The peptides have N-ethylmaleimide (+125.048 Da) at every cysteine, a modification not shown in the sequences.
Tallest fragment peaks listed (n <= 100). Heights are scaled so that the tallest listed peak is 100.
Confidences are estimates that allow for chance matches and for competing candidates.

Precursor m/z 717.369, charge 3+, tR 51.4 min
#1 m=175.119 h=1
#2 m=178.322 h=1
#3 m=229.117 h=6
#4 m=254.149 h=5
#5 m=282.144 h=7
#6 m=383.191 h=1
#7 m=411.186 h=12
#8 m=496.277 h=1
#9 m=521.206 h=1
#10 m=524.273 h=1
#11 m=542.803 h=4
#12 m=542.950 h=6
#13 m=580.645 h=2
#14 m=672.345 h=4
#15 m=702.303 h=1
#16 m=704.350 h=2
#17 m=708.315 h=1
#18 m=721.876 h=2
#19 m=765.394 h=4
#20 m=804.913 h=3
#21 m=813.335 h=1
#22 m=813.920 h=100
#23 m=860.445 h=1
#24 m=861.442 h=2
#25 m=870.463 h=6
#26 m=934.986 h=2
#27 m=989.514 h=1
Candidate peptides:
#1 [Glu->pyro-Glu]-EAVEIPSVSGDASYRPHVVR (0.40)
#2 anything else (0.60)
Observed mass: 2149.085 Da
Assigned peaks: 813.920: y15++, 411.186: b4, 282.144: b3, 870.463: y16++, 229.117: int VE, 254.149: a3, 542.803: y9++, 672.345: y12++, 765.394: y14++, 804.913: y15-H2O++, 934.986: y17++, 721.876: y13++, 383.191: a4, 524.273: b5, 496.277: a5, 175.119: y1

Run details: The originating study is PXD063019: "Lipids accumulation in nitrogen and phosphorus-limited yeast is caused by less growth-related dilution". The study covers Yarrowia lipolytica and Rhodotorula toruloides. Experimental condition: strain: IFO0880; material: cells; method: label-free data-dependent acquisition, Orbitrap Fusion Lumos. The digesting enzyme was trypsin. Which fragmentation method? HCD.